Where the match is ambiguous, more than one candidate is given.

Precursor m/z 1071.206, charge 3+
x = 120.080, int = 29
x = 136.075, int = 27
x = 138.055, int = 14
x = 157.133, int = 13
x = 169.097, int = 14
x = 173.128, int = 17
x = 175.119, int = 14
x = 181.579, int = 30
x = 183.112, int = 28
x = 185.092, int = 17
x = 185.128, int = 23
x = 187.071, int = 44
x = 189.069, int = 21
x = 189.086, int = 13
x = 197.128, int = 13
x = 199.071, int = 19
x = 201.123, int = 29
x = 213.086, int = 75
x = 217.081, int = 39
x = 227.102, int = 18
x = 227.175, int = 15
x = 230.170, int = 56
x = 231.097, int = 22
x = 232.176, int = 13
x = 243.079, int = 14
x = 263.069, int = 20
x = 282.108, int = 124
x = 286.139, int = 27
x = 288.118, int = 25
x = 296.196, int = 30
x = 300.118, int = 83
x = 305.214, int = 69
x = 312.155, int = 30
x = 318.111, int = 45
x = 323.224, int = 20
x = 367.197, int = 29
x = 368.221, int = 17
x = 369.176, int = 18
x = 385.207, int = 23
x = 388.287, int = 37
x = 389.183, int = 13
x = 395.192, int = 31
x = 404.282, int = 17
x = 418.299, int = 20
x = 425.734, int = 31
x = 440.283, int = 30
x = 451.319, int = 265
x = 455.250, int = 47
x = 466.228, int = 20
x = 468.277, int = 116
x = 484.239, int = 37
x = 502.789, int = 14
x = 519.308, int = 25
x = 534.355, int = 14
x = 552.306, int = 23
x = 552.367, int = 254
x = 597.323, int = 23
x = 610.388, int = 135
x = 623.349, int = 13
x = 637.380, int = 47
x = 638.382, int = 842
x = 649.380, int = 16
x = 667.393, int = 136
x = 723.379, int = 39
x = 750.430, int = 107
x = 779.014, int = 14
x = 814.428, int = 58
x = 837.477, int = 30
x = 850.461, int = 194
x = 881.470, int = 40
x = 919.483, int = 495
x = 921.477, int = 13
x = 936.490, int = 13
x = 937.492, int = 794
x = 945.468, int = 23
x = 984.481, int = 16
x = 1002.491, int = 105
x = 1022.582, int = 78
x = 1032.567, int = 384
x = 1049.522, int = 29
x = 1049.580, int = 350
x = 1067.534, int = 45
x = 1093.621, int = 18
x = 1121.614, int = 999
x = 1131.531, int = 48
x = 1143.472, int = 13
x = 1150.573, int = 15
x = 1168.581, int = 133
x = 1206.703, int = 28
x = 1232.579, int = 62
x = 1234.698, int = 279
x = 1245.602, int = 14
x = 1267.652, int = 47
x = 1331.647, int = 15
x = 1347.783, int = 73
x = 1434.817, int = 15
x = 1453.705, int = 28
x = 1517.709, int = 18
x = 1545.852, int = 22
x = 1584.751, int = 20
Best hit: [+304.2071]-YGLPDSLAILSEMGEVTEGMM[+15.9949]DTK[+304.2071] 0.98
Formula: C126[13C]14H229N27[15N]4O47S3
Calculated monoisotopic mass: 3210.5995 Da
Matched intensity: 84%
Bonds covered: 18 of 23
Source protein: PAT complex subunit CCDC47 (Ccdc47, Q9D024)
Position in protein: 293-316
Stretches of unproven order: G2-L3, P4-D5, L7-A8, E12-M13, G14-E15
Matched peaks: 451.319 = y1 | 552.367 = y2 | 667.393 = y3 | 814.428 = y4 | 945.468 = y5 | 1002.491 = y6 | 1131.531 = y7 | 1232.579 = y8 | 1331.647 = y9 | 1517.709 = y11 | 468.277 = b1 | 638.382 = b3 | 850.461 = b5 | 937.492 = b6 | 1121.614 = b8 | 1234.698 = b9 | 1347.783 = b10 | 1434.817 = b11 | 534.355 = y2-H2O | 649.380 = y3-H2O | 750.430 = y4-CH4SO | 881.470 = y5-CH4SO | 984.481 = y6-H2O | 1067.534 = y7-CH4SO | 1168.581 = y8-CH4SO | 1267.652 = y9-CH4SO | 1453.705 = y11-CH4SO | 1584.751 = y12-CH4SO | 919.483 = b6-H2O | 1032.567 = b7-H2O | 1545.852 = b12-H2O | 440.283 = a1 | 610.388 = a3 | 1093.621 = a8 | 1206.703 = a9 | 157.133 = internal LA-CO | 173.128 = internal SL-CO | 183.112 = internal SL-H2O | 185.092 = internal PD-CO | 185.128 = internal LA | 187.071 = internal GE | 189.069 = internal MG | 189.086 = internal SE-CO | 199.071 = internal SE-H2O | 201.123 = internal SL | 213.086 = internal PD | 217.081 = internal SE | 227.175 = internal IL | 231.097 = internal TE | 263.069 = internal M[+15.9949]D | 282.108 = internal PDS-H2O | 286.139 = internal GEV | 288.118 = internal TEG | 300.118 = internal PDS | 318.111 = internal EMG | 484.239 = internal PDSLA | 597.323 = internal PDSLAI | 136.075 = imm(Y) | 305.214 = whole tag

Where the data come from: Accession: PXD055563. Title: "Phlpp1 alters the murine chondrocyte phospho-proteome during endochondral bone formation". organism=Mus musculus. Protein cleavage by trypsin. The mass spectrometer was Orbitrap Fusion Lumos.